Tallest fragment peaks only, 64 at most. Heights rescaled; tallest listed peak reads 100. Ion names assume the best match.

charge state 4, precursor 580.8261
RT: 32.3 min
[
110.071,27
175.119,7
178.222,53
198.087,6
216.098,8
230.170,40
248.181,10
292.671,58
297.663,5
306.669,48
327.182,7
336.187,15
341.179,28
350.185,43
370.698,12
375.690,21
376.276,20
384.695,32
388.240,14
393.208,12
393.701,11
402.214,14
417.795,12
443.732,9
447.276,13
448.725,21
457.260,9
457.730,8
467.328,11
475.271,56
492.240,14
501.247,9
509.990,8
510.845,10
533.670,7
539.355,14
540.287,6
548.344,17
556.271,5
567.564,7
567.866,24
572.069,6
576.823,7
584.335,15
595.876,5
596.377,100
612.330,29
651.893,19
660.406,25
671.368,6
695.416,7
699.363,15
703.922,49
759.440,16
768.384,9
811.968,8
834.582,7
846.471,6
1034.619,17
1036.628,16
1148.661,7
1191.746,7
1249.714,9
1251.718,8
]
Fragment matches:
mz,ion
110.071,H immonium
198.087,internal SQ-H2O
216.098,internal SQ
230.170,tag ion
297.663,b4-H2O²⁺
306.669,b4²⁺
341.179,b5-H2O²⁺
350.185,b5²⁺
376.276,y1
384.695,b6-H2O²⁺
388.240,b2
393.701,b6²⁺
417.795,y3²⁺
447.276,a3
448.725,b7-H2O²⁺
457.260,b3-H2O
457.730,b7²⁺
467.328,y4²⁺
475.271,b3
492.240,b8-H2O²⁺
501.247,b8²⁺
510.845,y5²⁺
539.355,y6²⁺
556.271,b9-H2O²⁺
567.866,y7²⁺
584.335,a4
596.377,y8²⁺
612.330,b4
651.893,y9-NH3²⁺
660.406,y9²⁺
671.368,a5
699.363,b5
703.922,y10²⁺
759.440,y11-NH3²⁺
768.384,b6-H2O
834.582,y3
846.471,y13-NH3²⁺
1191.746,y8
Proposed peptides:
1. (+229.16)-ASSHSSQSQGGGSVTK(+229.16)K(+229.16) [confident, 99%]
Modified residues: a TMT 6/10/11-plex tag on the N-terminus, a TMT 6/10/11-plex tag on K16 and a TMT 6/10/11-plex tag on K17
Elemental formula: C88[13C]12H169N26[15N]3O33
Calculated monoisotopic mass: 2319.2751 Da
Error: +0.1 ppm
Bonds covered: 14 of 16
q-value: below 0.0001
Order not fixed by the main ion series: A1-S2, T15-K16

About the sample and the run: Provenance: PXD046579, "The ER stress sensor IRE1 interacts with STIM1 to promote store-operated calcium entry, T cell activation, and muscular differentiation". The sample derives from Mus musculus. Protease used: trypsin. These are HCD spectra acquired on Orbitrap Fusion Lumos.